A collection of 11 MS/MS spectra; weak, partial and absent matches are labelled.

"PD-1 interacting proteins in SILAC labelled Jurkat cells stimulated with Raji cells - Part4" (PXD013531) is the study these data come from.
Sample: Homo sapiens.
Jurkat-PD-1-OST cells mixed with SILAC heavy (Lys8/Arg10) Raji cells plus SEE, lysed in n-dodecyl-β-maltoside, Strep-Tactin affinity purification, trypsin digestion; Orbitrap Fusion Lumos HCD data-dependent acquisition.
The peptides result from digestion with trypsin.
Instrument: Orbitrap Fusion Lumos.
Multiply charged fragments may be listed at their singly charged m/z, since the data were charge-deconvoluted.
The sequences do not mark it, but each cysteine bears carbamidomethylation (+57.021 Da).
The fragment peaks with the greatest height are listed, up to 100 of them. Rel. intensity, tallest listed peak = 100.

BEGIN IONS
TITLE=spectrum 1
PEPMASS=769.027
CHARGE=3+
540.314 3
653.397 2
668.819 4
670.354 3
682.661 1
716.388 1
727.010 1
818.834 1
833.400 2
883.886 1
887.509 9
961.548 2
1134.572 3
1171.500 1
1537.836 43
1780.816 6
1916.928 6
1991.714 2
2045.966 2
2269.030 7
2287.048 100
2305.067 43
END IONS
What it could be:
1. QMEK(+8.01)DETVSDCSPHIANIGR(+10.01) - 90%
Intensity explained: 34%
Bonds covered: 9 of 19
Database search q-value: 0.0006
Order not fixed by the main ion series: Q1-M2, E6-V8, S9-D10, C11-S12, P13-H14, A16-R20
Ions assigned: y5 540.314 | y6 653.397 | y12(2+) 668.819 | y18(3+) 682.661 | y15(2+) 833.400 | y8 887.509 | y10 1134.572 | b10 1171.500 | y16 1780.816 | y17 1916.928 | y18 2045.966 | parent 2305.067

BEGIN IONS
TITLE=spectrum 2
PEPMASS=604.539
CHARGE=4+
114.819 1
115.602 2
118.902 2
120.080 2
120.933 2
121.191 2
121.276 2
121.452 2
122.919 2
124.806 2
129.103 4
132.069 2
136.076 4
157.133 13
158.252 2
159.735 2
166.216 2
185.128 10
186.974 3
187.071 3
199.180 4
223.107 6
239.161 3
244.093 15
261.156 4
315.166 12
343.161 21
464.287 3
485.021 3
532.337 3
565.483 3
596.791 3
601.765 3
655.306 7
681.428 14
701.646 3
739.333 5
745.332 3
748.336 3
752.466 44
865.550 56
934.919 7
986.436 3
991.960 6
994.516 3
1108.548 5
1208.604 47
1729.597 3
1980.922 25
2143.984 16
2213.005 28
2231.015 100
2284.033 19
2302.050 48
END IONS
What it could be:
1. LASYLDKVQALEEANNDLENK and a calcium ion in place of two protons (+37.947 Da), position not fixed by the fragments - 40%
Ions assigned: y1-H2O 129.103 | immonium Y 136.076 | a2 157.133 | b2 185.128 | y2 261.156 | int NDL 343.161 | y17 1980.922 | y18 2143.984 | y19-H2O 2213.005 | y19 2231.015 | y20-H2O 2284.033 | y20 2302.050

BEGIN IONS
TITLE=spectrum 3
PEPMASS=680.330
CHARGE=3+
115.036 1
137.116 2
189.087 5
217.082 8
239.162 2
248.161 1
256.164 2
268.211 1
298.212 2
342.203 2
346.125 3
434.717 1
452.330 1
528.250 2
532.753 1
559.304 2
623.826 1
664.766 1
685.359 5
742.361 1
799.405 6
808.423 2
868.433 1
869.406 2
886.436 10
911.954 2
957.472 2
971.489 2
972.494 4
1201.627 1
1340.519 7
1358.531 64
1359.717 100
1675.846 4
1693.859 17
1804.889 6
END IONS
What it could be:
1. SEEPLK(+8.01)TDSSASNSNSELK(+8.01) - 90%
Intensity explained: 29%
Bonds covered: 8 of 18
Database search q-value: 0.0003
Order not fixed by the main ion series: S1-E2, P4-L5, K6-S10, S14-E17, L18-K19
Ions assigned: y1-H2O 137.116 | a2 189.087 | b2 217.082 | y2 268.211 | b3 346.125 | y8-H2O(2+) 434.717 | b10-H2O(2+) 532.753 | y6 685.359 | y14(2+) 742.361 | y7 799.405 | y8-H2O 868.433 | y8-NH3 869.406 | y8 886.436 | y17(2+) 911.954 | y9 957.472 | y16-H2O 1675.846 | y16 1693.859 | y17-H2O 1804.889

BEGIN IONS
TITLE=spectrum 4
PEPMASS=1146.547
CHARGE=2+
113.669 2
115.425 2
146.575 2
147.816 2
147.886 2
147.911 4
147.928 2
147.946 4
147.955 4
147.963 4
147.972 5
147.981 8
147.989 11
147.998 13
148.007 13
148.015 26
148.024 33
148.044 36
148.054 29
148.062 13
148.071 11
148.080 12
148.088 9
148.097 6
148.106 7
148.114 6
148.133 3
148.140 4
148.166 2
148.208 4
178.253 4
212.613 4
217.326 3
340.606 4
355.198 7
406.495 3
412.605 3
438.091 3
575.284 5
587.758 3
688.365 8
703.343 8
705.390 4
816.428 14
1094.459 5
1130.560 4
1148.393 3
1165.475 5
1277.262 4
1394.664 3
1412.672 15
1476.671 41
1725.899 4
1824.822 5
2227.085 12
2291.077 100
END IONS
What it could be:
1. IPSAVGYQPTLATDM(+15.99)GTMQER(+10.01) - 45%
2. IPSAVGYQPTLATDMGTM(+15.99)QER(+10.01) - 25%
Ions assigned (top candidate): b7 688.365 | b8 816.428 | y9 1094.459 | y10 1165.475 | y13-CH4SO 1412.672 | y13 1476.671 | y16 1824.822

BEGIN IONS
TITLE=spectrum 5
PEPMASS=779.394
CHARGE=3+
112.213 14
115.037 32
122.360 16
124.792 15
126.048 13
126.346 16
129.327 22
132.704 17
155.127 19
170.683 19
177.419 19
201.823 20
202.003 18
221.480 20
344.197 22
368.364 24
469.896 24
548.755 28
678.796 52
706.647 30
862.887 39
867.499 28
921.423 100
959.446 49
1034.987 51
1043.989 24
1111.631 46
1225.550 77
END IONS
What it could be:
1. TR(+10.01)EGNDLYHEMIESGVINLK(+8.01) - 90%
Intensity explained: 57%
Bonds covered: 8 of 19
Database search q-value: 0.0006
Order not fixed by the main ion series: T1-Y8, E13-V16, I17-N18
Ions assigned: y1 155.127 | b9(2+) 548.755 | b11(2+) 678.796 | b15-H2O(2+) 862.887 | y8 867.499 | b16(2+) 921.423 | b8 959.446 | b18(2+) 1034.987 | y10 1111.631 | b10 1225.550

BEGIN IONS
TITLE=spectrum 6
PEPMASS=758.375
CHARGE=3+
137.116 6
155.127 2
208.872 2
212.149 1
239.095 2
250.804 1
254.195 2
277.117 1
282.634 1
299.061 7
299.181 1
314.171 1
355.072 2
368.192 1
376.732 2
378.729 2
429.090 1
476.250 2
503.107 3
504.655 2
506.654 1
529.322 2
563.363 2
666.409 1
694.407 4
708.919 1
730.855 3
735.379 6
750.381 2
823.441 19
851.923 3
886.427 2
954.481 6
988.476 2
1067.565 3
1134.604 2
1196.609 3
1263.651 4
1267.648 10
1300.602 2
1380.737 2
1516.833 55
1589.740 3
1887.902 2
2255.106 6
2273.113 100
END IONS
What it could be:
1. R(+10.01)QAQQER(+10.01)DELADEIANSSGK(+8.01) - 90%
Intensity explained: 42%
Bonds covered: 7 of 19
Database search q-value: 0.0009
Order not fixed by the main ion series: R1-D12, A15-N16
Ions assigned: y1-H2O 137.116 | y1 155.127 | y2 212.149 | y3 299.181 | b12(2+) 730.855 | b14(2+) 851.923 | b13 1589.740 | b16 1887.902 | parent 2273.113

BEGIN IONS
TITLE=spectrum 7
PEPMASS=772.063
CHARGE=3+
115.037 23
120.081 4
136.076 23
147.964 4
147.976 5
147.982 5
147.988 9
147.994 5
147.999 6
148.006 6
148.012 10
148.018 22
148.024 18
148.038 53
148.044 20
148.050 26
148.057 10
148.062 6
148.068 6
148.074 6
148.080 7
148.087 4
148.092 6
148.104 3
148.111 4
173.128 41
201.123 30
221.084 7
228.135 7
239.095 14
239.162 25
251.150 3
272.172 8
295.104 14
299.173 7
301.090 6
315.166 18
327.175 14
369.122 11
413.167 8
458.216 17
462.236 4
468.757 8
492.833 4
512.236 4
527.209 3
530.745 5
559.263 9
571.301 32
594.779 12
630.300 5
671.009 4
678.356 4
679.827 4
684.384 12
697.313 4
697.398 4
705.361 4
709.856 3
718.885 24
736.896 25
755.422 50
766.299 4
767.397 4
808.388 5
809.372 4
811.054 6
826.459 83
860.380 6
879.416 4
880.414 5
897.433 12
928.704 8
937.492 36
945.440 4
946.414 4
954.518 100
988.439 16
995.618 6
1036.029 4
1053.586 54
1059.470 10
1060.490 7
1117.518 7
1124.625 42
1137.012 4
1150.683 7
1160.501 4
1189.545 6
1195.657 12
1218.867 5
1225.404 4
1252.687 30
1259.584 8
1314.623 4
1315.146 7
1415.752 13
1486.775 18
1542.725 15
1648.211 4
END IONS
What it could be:
1. SINPDEAVAYGAAVQAAVLM(+15.99)GDK(+8.01) - 30%
Ions assigned: immonium Y 136.076 | a2 173.128 | b2 201.123 | b3 315.166 | y3 327.175 | b8-H2O 808.388 | b8-NH3 809.372 | b9-H2O 879.416 | b9-NH3 880.414 | b9 897.433 | b10 1060.490 | b11 1117.518 | b13 1259.584

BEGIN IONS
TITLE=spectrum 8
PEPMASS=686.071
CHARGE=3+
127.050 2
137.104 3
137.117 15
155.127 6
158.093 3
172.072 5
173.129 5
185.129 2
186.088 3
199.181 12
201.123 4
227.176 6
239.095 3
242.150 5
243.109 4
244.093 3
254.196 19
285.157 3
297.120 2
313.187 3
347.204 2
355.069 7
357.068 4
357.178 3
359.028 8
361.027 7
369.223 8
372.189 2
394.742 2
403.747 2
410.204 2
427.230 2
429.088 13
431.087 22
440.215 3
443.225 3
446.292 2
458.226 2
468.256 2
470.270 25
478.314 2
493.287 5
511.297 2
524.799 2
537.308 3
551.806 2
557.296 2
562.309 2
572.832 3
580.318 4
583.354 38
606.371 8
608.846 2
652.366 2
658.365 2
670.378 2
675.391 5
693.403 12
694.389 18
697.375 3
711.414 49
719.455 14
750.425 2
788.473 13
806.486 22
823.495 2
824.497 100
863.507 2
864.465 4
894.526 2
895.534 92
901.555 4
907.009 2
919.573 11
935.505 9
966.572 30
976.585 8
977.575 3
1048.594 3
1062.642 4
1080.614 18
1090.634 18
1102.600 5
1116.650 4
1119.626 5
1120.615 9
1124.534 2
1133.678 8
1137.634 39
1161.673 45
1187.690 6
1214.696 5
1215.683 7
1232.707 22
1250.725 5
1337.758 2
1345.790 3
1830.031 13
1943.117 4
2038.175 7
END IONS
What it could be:
1. LLK(+8.01)DQLSLGNAALQITDVK(+8.01) - 99%
Intensity explained: 82%
Bonds covered: 17 of 18
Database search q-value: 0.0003
Order not fixed by the main ion series: K3-D4
Ions assigned: y1-H2O 137.117 | y1 155.127 | int NA-CO 158.093 | int GN 172.072 | int LS-CO 173.129 | int AL 185.129 | int NA 186.088 | a2 199.181 | int LS 201.123 | b2 227.176 | int QL 242.150 | int GNA 243.109 | int DQ 244.093 | y2 254.196 | int LGN 285.157 | int ALQ 313.187 | y6-H2O(2+) 347.204 | int DQL 357.178 | y3 369.223 | int SLGN 372.189 | b7-H2O(2+) 394.742 | b7(2+) 403.747 | int QITD 458.226 | y4 470.270 | b4 478.314 | int LK(+8.01)DQ 493.287 | b10-NH3(2+) 537.308 | b11-NH3(2+) 572.832 | y5 583.354 | b5 606.371 | y6-H2O 693.403 | y6-NH3 694.389 | y6 711.414 | b6 719.455 | b7-H2O 788.473 | b7 806.486 | y7 824.497 | y8 895.534 | b8-H2O 901.555 | y17-NH3(2+) 907.009 | b8 919.573 | y9 966.572 | b9 976.585 | a10 1062.642 | y10 1080.614 | b10 1090.634 | y11-H2O 1119.626 | y11-NH3 1120.615 | a11 1133.678 | y11 1137.634 | b11 1161.673 | b12-H2O 1214.696 | b12-NH3 1215.683 | b12 1232.707 | y12 1250.725 | y13 1337.758 | b13 1345.790 | y17 1830.031 | y18 1943.117

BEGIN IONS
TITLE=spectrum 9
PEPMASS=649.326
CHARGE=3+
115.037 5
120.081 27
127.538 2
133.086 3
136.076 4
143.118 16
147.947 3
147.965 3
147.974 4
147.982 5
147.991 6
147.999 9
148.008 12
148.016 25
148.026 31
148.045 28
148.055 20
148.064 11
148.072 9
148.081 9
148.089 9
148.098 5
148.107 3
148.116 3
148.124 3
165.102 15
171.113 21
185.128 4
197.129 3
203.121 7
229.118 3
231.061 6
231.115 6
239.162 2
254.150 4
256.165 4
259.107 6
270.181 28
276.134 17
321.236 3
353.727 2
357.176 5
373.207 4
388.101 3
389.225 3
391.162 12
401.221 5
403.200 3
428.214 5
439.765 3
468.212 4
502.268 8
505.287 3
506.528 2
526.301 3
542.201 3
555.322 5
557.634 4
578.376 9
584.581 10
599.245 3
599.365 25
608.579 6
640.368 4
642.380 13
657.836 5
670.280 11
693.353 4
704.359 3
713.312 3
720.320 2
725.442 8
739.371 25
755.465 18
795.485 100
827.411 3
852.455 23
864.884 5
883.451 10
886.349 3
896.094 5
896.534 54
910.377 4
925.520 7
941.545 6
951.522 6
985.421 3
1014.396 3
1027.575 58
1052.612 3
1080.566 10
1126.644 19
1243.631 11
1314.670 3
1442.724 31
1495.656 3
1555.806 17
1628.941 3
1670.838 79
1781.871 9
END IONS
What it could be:
1. FQDLGAAYEVLSDSEK(+8.01)R(+10.01) - 99%
Intensity explained: 28%
Bonds covered: 12 of 16
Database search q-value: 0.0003
Order not fixed by the main ion series: F1-Q2, S12-E15
Ions assigned: immonium F 120.081 | immonium Y 136.076 | y1 185.128 | b2-NH3 259.107 | b2 276.134 | y2 321.236 | int QDL 357.176 | b3 391.162 | y11(2+) 657.836 | y12(2+) 693.353 | y6 739.371 | y15-NH3(2+) 827.411 | y7 852.455 | y8 951.522 | y9 1080.566 | y10 1243.631 | y11 1314.670 | y13 1442.724 | y14 1555.806 | y15 1670.838 | y16-NH3 1781.871

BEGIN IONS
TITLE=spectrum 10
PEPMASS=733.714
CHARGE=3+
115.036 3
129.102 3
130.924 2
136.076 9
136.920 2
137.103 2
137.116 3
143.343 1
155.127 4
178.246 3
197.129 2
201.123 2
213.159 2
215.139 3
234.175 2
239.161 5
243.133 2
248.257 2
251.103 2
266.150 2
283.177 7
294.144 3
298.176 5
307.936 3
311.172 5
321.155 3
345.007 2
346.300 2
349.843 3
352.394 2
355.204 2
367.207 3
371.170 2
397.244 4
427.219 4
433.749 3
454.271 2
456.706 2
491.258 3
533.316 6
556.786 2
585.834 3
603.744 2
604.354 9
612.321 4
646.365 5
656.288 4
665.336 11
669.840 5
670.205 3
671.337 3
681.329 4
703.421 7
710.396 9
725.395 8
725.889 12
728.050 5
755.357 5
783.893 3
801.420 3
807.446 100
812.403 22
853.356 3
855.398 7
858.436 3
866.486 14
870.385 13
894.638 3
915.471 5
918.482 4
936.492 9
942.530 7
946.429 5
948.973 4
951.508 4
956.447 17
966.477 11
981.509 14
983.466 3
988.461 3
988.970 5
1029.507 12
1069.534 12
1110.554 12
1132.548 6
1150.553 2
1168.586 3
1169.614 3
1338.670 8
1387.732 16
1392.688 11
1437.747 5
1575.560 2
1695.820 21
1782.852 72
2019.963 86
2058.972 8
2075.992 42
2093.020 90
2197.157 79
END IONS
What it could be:
1. K(+8.01)DGADAVFPGPSLEPPAGSSGVK(+8.01) - 90%
Intensity explained: 22%
Bonds covered: 8 of 22
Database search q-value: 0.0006
Order not fixed by the main ion series: K1-V7, P9-G10, P11-S12, P16-V22
Ions assigned: y1-H2O 137.116 | y1 155.127 | int PPA 266.150 | int PSL 298.176 | int PSLE 427.219 | b7 665.336 | y8 710.396 | y9 807.446 | b8 812.403 | y10-H2O 918.482 | y10 936.492 | b10 966.477 | b12-H2O 1132.548 | b12 1150.553 | y15 1387.732 | b14 1392.688

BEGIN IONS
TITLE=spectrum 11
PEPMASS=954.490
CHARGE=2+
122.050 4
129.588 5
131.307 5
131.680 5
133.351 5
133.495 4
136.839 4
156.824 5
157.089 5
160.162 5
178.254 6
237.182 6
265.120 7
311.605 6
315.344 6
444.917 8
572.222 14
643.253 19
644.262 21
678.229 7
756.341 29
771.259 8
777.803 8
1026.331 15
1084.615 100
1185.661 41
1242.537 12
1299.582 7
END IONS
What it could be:
1. TYTDELTPIESAVSVFK(+8.01) - 60%
Ions assigned: b2 265.120 | y10 1084.615 | y11 1185.661